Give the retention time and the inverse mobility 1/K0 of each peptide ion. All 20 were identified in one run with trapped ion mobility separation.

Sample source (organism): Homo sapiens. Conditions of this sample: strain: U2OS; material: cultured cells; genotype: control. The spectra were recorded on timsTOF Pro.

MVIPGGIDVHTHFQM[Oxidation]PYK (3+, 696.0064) RT 21.0 min; 1/K0 = 0.945
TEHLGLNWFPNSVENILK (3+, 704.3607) RT 31.7 min; 1/K0 = 0.919
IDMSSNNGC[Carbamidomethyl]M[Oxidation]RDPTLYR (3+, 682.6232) RT 12.7 min; 1/K0 = 0.859
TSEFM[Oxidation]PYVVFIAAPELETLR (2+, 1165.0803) RT 37.1 min; 1/K0 = 1.244
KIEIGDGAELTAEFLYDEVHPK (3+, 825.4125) RT 30.5 min; 1/K0 = 1.095
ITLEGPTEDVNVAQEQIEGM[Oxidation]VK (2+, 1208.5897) RT 24.0 min; 1/K0 = 1.261
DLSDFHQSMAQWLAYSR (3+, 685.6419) RT 28.7 min; 1/K0 = 0.866
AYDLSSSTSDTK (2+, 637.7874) RT 7.4 min; 1/K0 = 0.946
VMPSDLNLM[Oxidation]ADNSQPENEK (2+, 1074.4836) RT 17.1 min; 1/K0 = 1.196
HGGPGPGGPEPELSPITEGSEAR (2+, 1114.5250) RT 16.5 min; 1/K0 = 1.212
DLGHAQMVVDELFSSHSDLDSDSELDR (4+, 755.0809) RT 30.0 min; 1/K0 = 0.989
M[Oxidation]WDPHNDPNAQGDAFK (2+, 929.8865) RT 12.4 min; 1/K0 = 1.111
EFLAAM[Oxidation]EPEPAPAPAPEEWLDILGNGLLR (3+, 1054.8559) RT 42.7 min; 1/K0 = 1.062
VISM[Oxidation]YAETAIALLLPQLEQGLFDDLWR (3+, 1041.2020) RT 47.0 min; 1/K0 = 1.098
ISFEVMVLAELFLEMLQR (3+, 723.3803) RT 47.2 min; 1/K0 = 1.005
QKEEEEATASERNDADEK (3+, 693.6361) RT 0.5 min; 1/K0 = 0.963
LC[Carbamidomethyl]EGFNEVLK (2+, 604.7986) RT 18.1 min; 1/K0 = 0.921
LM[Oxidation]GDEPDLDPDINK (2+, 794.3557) RT 15.9 min; 1/K0 = 1.032
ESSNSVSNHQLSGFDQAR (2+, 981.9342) RT 11.3 min; 1/K0 = 1.142
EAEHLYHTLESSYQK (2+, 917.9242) RT 12.7 min; 1/K0 = 1.169